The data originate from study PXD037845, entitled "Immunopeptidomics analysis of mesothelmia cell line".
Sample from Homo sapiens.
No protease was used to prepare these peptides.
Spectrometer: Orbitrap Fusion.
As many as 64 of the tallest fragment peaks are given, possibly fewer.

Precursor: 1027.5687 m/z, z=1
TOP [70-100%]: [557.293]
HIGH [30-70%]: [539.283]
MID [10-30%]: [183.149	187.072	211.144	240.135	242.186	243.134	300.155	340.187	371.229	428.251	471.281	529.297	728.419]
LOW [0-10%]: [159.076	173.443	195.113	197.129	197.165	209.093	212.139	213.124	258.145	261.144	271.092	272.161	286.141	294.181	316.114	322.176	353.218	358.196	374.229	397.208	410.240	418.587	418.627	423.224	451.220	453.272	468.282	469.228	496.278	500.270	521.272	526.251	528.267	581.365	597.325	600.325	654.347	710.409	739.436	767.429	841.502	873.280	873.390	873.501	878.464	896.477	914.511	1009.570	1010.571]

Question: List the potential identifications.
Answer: GEIKEPLEI (confidence 0.99)

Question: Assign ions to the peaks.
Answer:
y2+ 261.144
y3+ 374.229
y4+ 471.281
y5+ 600.325
y6+ 728.419
y7+ 841.502
b2+ 187.072
b3+ 300.155
b4+ 428.251
b5+ 557.293
b6+ 654.347
b7+ 767.429
b8+ 896.477
y2-H2O+ 243.134
y4-H2O+ 453.272
y6-H2O+ 710.409
b4-H2O+ 410.240
b5-H2O+ 539.283
b8-H2O+ 878.464
a2+ 159.076
a3+ 272.161
a5+ 529.297
a7+ 739.436
internal PL-CO 183.149
internal PL 211.144
internal KE-H2O 240.135
internal IK 242.186
internal KE 258.145
internal EPL-H2O 322.176
internal EPL 340.187
internal EIK-H2O 353.218
internal EIK 371.229
internal IKEP 468.282
internal EPLE 469.228
internal EIKE 500.270

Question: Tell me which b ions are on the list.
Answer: b2, b3, b4, b5, b6, b7 and b8.

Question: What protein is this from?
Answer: Intermembrane lipid transfer protein VPS13C (VPS13C, Q709C8), residues 1389 to 1397.